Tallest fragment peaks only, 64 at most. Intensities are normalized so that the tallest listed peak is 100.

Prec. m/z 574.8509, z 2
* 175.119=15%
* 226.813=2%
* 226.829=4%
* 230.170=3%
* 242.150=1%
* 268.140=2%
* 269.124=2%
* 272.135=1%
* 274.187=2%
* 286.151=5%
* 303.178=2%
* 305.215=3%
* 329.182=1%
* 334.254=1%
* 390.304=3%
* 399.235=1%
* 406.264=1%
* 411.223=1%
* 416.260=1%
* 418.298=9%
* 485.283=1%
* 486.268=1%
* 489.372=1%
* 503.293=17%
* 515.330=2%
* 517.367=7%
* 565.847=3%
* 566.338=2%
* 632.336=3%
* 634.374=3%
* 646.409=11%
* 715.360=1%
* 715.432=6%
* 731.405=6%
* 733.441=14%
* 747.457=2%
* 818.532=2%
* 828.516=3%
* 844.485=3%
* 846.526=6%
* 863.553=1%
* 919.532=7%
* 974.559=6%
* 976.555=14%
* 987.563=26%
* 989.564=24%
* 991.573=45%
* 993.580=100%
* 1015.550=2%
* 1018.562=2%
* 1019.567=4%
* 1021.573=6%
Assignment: [TMTpro]-LVESLQR (prob. 0.99)
Mods: a TMTpro tag on the N-terminus
Elemental formula: C44[13C]7H90N12[15N]2O15
Error: -1.1 ppm
Share of listed intensity explained: 31%
Backbone bonds with an ion: 6 of 6
Observed mass: 1147.687 Da
Residues the ladder does not order: none
Labelled peaks: 175.119 = y1 | 286.151 = y2-NH3 | 303.178 = y2 | 305.215 = intact tag | 329.182 = int SLQ | 390.304 = a1 | 399.235 = y3-NH3 | 416.260 = y3 | 418.298 = b1 | 485.283 = y4-H2O | 486.268 = y4-NH3 | 489.372 = a2 | 503.293 = y4 | 517.367 = b2 | 565.847 = precursor-H2O^2 | 566.338 = precursor-NH3^2 | 632.336 = y5 | 646.409 = b3 | 715.432 = b4-H2O | 731.405 = y6 | 733.441 = b4 | 818.532 = a5 | 828.516 = b5-H2O | 846.526 = b5

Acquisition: Protease: trypsin. Recorded on Orbitrap Fusion Lumos.